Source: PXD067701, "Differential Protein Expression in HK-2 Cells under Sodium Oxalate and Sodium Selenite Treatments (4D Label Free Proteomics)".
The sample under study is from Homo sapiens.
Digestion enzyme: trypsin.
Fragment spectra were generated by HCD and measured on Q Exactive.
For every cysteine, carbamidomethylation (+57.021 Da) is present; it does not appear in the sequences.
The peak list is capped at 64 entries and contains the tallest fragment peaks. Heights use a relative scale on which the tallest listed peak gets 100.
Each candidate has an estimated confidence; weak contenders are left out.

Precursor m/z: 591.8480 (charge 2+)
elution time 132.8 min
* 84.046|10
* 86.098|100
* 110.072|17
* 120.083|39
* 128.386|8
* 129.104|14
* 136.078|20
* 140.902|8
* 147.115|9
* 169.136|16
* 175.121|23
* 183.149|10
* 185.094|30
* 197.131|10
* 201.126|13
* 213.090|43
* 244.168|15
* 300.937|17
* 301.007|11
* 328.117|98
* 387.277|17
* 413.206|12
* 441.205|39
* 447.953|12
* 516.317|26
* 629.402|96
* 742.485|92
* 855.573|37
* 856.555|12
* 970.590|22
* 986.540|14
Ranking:
1. DPDLILEVLR (confidence 0.99)
Chemical formula: C53H91N13O17; Calculated mass: 1181.6656 Da; Mass error: +13.4 ppm; Matched intensity: 72%; Bonds covered: 7 of 9; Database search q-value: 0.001; Organism: Homo sapiens; Specificity: one end was not made by the enzyme
Peak labels: 175.12 is y1, 387.28 is y3, 516.32 is y4, 629.40 is y5, 742.49 is y6, 855.57 is y7, 970.59 is y8, 213.09 is b2, 328.12 is b3, 441.21 is b4, 185.09 is a2, 413.21 is a4, 84.05 is Imm-E-H2O, 86.10 is Imm-L/I